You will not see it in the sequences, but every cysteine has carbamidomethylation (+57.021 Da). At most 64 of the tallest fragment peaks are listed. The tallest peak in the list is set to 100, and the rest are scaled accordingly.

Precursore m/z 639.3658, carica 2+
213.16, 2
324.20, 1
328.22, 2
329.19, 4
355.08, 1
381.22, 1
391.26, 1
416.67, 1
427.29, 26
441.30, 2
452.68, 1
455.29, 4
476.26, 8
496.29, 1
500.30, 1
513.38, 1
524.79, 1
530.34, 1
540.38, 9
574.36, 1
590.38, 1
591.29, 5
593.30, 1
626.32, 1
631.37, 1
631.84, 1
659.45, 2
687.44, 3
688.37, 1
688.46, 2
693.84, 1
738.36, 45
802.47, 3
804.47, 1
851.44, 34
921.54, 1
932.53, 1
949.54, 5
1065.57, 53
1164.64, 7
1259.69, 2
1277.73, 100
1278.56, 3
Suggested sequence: LVK(+86.04)LFDFPGR - highly likely, 90%
PTMs: hydroxyisobutyrylation on K3 | Molecular formula: C62H96N14O15 | Calculated monoisotopic mass: 1276.7180 Da | Precursor error: -0.7 ppm | Explained intensity: 89% | Backbone bonds with an ion: 7 of 9 | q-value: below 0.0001 | Species: Mus musculus | Neutral mass: 1276.717 Da | Order not fixed by the main ion series: P8-R10
Annotated peaks:
* 213.16 = b2
* 328.22 = internal K(+86.04)L
* 329.19 = y3
* 427.29 = b3
* 476.26 = y4
* 540.38 = b4
* 574.36 = internal VK(+86.04)LF
* 591.29 = y5
* 659.45 = a5
* 687.44 = b5
* 738.36 = y6
* 802.47 = b6
* 851.44 = y7
* 921.54 = a7
* 949.54 = b7
* 1065.57 = y8
* 1164.64 = y9
* 1277.73 = parent

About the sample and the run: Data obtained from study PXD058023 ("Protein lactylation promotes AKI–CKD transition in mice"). The biological source of the sample is Mus musculus. Sample conditions: material: kidney. The enzyme used for digestion was trypsin. Measured on timsTOF Pro. Peaks come from MaxQuant's processed lists, in which most multiply charged fragments are given as 1+.